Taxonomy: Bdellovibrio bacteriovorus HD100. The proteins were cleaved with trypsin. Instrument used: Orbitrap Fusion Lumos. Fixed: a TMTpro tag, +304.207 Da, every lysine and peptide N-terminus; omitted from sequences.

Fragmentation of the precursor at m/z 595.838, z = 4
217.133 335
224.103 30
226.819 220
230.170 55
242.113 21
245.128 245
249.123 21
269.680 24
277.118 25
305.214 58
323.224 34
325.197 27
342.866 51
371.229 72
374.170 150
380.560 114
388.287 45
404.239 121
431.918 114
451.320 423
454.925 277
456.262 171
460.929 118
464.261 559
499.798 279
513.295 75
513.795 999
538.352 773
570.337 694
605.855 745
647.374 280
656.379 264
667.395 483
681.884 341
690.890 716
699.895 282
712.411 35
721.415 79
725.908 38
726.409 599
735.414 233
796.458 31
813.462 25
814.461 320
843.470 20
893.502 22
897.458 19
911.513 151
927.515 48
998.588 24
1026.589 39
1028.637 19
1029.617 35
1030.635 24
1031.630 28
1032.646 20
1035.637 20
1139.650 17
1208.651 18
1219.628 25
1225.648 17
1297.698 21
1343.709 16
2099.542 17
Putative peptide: RPMTHVIATSAPFESK (99%)
Modified residues: only the fixed ones; Elemental formula: C94[13C]14H176N24[15N]4O29S; Calculated mass: 2379.3230 Da; Intensity explained: 81%; Precursor neutral mass: 2379.323 Da; Stretches of unproven order: R1-H5
Labelled peaks: 217.133 (int PF-CO); 245.128 (int PF); 249.123 (int FE-CO); 269.680 (y2^2); 277.118 (int FE); 305.214 (whole tag); 325.197 (y3-H2O^2); 342.866 (b6^3); 374.170 (int PFE); 380.560 (b7^3); 404.239 (b8^3); 451.320 (y1); 456.262 (y5^2); 464.261 (b5^2); 513.795 (b6^2); 538.352 (y2); 570.337 (b7^2); 605.855 (b8^2); 647.374 (b9-H2O^2); 656.379 (b9^2); 667.395 (y3); 690.890 (b10-H2O^2); 699.895 (b10^2); 726.409 (b11-H2O^2); 735.414 (b11^2); 796.458 (y4-H2O); 814.461 (y4); 893.502 (y5-H2O); 911.513 (y5); 927.515 (b5); 998.588 (a6); 1026.589 (b6)